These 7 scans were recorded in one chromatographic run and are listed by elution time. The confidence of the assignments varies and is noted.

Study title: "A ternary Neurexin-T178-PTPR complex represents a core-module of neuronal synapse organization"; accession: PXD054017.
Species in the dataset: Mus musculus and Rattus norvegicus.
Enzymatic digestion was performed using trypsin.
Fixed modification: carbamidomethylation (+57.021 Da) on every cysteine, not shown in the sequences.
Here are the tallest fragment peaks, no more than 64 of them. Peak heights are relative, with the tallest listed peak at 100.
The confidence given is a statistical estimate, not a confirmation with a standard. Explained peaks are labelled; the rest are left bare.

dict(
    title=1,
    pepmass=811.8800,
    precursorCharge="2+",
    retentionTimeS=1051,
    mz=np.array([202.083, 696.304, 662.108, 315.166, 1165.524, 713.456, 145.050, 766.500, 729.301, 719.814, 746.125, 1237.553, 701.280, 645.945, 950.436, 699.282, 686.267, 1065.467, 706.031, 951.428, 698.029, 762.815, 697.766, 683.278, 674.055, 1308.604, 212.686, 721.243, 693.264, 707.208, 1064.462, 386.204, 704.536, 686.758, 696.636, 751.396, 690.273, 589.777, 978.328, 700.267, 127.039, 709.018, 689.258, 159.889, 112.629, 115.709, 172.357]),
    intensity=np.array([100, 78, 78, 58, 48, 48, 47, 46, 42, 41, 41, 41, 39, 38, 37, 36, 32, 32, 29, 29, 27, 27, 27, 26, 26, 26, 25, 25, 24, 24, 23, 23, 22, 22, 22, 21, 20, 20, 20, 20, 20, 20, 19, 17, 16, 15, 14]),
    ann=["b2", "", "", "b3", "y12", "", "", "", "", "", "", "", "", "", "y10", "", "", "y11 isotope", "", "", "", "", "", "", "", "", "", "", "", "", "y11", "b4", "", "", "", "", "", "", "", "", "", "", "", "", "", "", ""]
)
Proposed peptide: SNIAATNSGSNSNGATR with an M+1 precursor
Posterior probability: 90%
Other contenders: -

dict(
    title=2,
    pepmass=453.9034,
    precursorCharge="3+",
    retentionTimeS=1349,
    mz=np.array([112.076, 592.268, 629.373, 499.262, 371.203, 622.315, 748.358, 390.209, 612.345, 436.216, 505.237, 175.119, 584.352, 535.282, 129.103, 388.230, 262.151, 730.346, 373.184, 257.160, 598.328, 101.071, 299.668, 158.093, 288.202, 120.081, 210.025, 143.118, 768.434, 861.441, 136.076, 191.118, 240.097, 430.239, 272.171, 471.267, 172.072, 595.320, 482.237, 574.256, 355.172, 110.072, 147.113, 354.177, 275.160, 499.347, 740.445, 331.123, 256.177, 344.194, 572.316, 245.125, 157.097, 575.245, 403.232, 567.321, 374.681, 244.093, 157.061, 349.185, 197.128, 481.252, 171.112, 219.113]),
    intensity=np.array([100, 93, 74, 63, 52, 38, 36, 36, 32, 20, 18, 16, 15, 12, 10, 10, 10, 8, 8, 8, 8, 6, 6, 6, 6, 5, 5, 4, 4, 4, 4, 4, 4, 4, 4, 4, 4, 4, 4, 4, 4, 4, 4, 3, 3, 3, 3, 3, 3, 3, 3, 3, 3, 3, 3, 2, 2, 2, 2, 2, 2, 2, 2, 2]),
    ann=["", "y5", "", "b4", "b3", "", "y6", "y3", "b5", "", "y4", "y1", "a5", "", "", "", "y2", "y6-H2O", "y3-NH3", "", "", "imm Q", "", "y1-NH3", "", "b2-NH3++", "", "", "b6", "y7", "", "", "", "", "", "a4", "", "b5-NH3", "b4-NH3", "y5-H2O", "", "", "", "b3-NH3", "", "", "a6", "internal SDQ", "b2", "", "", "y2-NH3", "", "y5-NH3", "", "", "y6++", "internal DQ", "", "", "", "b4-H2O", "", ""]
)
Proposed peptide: RVDQLK(fo)SDQSR
Posterior probability: 90%
Other contenders: -

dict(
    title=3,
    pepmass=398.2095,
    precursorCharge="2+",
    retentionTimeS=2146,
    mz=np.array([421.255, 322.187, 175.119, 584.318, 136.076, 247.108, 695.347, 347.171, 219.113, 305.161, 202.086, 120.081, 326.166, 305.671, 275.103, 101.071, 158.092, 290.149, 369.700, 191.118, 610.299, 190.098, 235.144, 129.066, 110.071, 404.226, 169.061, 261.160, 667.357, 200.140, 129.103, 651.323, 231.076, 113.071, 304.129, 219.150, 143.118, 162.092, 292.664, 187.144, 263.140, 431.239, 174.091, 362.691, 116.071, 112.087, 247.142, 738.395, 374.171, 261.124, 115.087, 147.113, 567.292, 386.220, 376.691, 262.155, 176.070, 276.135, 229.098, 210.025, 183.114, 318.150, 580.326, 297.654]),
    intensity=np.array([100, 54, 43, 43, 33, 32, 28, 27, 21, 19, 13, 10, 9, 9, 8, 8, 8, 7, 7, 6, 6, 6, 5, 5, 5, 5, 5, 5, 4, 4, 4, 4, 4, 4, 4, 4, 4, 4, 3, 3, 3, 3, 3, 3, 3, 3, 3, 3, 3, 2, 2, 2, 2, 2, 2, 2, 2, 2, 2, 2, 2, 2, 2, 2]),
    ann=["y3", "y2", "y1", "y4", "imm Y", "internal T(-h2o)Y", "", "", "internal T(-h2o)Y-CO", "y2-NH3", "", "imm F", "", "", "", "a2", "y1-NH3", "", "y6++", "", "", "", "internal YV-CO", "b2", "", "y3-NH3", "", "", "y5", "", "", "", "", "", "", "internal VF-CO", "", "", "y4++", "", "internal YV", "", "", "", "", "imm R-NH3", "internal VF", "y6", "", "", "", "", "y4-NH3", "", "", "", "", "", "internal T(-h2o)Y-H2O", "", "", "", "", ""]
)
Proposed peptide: GAT(-h2o)YVFR
Posterior probability: 90%
Other contenders: -

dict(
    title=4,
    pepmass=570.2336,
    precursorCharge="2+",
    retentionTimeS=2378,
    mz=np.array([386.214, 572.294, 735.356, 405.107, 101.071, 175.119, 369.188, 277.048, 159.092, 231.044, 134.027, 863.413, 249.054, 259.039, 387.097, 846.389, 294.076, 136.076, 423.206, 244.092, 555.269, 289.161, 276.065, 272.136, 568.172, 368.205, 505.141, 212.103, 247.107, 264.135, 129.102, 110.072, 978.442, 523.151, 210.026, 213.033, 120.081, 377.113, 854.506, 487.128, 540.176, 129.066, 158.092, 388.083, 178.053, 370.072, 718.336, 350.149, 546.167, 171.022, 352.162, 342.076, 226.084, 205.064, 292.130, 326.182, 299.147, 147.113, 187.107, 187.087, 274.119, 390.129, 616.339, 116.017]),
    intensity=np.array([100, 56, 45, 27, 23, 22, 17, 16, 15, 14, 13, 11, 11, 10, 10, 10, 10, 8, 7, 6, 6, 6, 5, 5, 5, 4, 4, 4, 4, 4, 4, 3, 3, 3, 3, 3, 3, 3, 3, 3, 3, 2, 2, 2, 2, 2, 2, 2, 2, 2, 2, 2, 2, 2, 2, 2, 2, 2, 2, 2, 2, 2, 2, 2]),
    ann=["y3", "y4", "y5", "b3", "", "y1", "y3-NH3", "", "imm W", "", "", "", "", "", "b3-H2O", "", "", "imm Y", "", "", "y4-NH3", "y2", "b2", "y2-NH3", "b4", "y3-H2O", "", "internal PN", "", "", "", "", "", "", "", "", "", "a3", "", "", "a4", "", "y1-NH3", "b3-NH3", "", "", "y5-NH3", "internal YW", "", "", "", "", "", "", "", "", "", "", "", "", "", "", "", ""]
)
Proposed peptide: CDQ(deam)YWPNR
Posterior probability: 30%
Other contenders: -

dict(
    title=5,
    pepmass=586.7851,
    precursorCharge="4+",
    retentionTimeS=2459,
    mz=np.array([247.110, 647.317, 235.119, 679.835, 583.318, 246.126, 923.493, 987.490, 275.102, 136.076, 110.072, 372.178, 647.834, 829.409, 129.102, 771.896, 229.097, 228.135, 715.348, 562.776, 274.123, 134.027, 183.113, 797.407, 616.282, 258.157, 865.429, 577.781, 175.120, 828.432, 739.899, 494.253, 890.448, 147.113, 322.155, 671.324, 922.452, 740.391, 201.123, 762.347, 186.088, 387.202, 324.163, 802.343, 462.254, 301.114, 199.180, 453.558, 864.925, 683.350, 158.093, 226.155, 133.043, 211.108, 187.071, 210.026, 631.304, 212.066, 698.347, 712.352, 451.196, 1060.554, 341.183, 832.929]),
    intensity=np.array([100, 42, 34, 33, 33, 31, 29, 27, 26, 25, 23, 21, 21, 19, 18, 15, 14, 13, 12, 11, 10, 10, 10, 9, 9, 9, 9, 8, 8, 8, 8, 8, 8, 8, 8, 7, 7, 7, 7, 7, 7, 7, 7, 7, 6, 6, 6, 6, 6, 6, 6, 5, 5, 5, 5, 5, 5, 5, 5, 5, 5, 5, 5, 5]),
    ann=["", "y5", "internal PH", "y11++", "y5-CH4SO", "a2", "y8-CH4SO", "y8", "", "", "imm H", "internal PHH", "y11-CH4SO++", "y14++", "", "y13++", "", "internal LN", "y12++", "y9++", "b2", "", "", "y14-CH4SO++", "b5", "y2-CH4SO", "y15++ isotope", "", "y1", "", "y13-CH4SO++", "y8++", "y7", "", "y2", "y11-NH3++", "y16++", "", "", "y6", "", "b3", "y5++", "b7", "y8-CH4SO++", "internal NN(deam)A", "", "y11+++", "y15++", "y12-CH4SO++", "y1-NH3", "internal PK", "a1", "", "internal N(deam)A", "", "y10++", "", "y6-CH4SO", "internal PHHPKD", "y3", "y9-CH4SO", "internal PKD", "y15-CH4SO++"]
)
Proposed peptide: CLLNN(deam)ADLAPHHPKDPVEM(ox)R
Posterior probability: 70%
Other contenders: CLLN(deam)NADLAPHHPKDPVEM(ox)R [25%]
Localization is not certain.

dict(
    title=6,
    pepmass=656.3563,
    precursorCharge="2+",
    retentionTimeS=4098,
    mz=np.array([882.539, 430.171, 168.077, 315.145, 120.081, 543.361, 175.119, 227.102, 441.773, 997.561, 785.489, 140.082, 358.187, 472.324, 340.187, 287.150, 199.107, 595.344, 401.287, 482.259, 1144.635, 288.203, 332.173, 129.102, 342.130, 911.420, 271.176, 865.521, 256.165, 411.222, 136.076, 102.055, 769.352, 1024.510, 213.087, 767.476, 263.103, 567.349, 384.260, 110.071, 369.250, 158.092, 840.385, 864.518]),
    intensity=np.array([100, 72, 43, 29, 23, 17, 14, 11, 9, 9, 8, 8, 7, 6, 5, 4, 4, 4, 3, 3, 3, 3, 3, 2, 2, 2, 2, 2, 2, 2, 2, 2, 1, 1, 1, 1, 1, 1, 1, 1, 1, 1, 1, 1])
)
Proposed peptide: unidentified

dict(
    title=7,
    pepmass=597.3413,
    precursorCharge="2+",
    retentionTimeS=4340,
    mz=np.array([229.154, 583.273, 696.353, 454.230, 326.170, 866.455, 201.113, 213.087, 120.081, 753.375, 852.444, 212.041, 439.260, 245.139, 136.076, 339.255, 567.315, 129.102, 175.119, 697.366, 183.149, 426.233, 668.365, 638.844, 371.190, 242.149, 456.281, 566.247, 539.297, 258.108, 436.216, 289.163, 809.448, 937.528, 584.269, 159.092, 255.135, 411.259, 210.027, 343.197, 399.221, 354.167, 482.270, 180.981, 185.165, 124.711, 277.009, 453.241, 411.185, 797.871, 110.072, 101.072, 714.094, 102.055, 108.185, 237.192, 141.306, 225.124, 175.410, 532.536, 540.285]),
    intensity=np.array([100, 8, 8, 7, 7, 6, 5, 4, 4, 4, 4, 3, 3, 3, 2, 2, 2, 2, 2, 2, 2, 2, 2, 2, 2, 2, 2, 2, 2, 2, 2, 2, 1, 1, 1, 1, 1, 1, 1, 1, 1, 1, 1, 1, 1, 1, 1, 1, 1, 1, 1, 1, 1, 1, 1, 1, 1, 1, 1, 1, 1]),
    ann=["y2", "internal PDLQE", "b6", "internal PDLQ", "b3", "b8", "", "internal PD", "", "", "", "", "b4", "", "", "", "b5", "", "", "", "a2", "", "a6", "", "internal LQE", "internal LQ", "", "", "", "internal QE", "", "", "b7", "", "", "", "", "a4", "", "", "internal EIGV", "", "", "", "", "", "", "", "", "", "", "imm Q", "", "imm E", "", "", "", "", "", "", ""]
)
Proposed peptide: LPDLQEIGVPL
Posterior probability: 99%
Other contenders: -